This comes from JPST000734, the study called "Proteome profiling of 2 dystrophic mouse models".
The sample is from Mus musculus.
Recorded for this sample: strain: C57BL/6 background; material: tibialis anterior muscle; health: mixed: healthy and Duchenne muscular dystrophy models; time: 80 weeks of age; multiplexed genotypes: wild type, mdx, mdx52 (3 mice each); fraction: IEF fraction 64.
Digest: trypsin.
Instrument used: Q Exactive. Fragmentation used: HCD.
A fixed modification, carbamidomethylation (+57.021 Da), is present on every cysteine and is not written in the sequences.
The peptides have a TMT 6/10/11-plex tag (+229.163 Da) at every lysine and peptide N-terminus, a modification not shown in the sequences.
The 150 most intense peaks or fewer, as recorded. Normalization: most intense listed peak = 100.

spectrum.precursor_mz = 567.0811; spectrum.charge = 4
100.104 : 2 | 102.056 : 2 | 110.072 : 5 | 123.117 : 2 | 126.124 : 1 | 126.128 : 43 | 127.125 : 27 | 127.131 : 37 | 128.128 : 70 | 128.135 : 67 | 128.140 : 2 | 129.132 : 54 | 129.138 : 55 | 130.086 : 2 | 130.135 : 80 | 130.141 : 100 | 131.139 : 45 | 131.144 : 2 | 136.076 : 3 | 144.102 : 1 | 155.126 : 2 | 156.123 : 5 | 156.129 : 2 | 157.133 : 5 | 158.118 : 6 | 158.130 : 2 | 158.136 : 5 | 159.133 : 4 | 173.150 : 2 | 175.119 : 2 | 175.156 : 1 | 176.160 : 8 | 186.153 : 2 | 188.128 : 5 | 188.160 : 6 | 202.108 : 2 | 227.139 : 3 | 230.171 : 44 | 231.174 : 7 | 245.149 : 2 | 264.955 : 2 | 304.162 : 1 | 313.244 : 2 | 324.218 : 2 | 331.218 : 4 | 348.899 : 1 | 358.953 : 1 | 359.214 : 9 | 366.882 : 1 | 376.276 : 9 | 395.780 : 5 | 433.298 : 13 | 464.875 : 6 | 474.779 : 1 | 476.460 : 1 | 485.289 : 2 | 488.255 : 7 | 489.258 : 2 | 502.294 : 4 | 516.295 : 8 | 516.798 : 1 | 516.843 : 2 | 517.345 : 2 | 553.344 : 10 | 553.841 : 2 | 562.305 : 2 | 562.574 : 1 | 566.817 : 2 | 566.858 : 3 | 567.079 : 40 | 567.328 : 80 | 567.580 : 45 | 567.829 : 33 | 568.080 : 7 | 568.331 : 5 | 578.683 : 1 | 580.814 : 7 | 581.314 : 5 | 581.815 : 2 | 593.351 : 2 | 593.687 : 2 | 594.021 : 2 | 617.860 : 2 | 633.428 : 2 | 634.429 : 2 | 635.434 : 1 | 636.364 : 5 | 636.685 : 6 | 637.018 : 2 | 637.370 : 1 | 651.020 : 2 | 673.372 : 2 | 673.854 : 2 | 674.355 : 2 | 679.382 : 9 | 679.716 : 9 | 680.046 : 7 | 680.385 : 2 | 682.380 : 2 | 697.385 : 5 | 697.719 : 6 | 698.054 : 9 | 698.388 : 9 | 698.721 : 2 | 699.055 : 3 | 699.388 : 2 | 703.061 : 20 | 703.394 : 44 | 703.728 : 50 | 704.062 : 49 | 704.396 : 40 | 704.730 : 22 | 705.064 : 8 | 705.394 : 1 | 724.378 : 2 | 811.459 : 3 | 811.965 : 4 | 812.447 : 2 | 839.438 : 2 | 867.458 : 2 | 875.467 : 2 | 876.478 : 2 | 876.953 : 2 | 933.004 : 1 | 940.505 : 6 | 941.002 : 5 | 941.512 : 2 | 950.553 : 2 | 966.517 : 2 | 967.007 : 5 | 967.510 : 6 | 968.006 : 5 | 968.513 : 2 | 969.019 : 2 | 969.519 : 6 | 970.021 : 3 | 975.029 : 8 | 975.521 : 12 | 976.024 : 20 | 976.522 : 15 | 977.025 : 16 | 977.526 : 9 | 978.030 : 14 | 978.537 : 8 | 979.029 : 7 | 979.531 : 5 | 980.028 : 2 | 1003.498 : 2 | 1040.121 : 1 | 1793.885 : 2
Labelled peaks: immonium E 102.056, reporter 126.124, reporter 126.128, reporter 127.125, reporter 127.131, reporter 128.128, reporter 128.135, reporter 128.140, reporter 129.132, reporter 129.138, reporter 130.135, reporter 130.141, reporter 131.139, reporter 131.144, intact tag 230.171, intact tag isotope 231.174, a1 331.218, b1 359.214, y1 376.276, y3^2+ 395.780, y2 433.298, b2 488.255, b2 isotope 489.258, b5^2+ 516.295, b5^2+ isotope 516.798, y5^2+ 553.344, y5^2+ isotope 553.841, precursor-18^4+ 562.574, precursor^4+ 567.079, precursor^4+ isotope 567.328, precursor^4+ 2nd isotope 567.580, precursor^4+ 3rd isotope 567.829, b6^2+ 580.814, b6^2+ isotope 581.314, b6^2+ 2nd isotope 581.815, y9^3+ 593.351, y9^3+ isotope 593.687, y9^3+ 2nd isotope 594.021, y6^2+ 617.860, y10^3+ 636.364, y7-18^2+ 673.372, b7^2+ 673.854, b7^2+ isotope 674.355, y7^2+ 682.380
Assignment: EEGKEEWEKGK
How sure: almost certain, 99%
Monoisotopic mass: 2264.2824 Da
Precursor error: +5.7 ppm
Explained intensity: 60%
Source protein: Titin (Ttn, A2ASS6)
Precursor neutral mass: 2264.295 Da